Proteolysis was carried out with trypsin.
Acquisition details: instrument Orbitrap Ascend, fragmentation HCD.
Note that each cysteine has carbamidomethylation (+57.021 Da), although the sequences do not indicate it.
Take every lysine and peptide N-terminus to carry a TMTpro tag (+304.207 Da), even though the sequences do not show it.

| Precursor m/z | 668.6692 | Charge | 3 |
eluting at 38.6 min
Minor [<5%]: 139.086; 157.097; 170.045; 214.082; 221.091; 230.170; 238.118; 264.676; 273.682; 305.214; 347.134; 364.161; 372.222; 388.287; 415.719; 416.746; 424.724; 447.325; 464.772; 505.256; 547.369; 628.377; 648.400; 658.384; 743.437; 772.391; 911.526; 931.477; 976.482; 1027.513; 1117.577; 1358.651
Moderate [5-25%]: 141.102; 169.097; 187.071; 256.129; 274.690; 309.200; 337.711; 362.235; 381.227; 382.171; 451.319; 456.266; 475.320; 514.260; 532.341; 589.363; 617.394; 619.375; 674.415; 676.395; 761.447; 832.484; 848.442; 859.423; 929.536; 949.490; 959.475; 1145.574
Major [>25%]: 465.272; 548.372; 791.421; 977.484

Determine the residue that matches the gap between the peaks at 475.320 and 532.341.
Observed difference: 57.021. Matching residue: glycine (G). Residue mass: 57.021.

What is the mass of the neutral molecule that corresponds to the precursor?
Using (m/z − 1.00728) × 3, the mass is 2002.986 Da.

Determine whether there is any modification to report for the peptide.
Affirmative: phosphorylation on S13.

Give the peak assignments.
y1+ +K (451.319); y2+ +P (548.372); y2++ (274.690); y4+ +GS(+79.97) (772.391); y5+ +S (859.423); y7+ +PA (1027.513); y7++ (514.260); b1+ +G (362.235); b2+ +L (475.320); b3+ +G (532.341); b4+ +G (589.363); b5+ +S (676.395); b6+ +D (791.421); b7+ +G (848.442); b8+ +E (977.484); b10+ +PA (1145.574); y3-H3PO4+ (617.394); y3-H3PO4++ (309.200); y4-H3PO4+ (674.415); y4-H3PO4++ (337.711); y5-H3PO4+ (761.447); y5-H3PO4++ (381.227); y6-H3PO4+ (832.484); y6-H3PO4++ (416.746); y7-H3PO4+ (929.536); y7-H3PO4++ (465.272); y7-H2O++ (505.256); b5-H2O+ (658.384); b8-H2O+ (959.475); b13-H3PO4+ (1358.651); a2+ (447.325); a5+ (648.400); a8+ (949.490); a10+ (1117.577); int PA-CO (141.102); int PA (169.097); int GE (187.071); int PAS-H2O (238.118); int PAS (256.129); cleaved tag (305.214)

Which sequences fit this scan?
GLGGSDGEPASGS(+79.97)PK
Confidence: 99%
Could also be: nothing close

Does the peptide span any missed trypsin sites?
None.

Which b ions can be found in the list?
b1, b2, b3, b4, b5, b6, b7, b8 and b10.

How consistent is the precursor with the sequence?
Error in ppm: 0.0 (calculated m/z 668.6692).

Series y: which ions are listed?
y1, y2, y4, y5 and y7.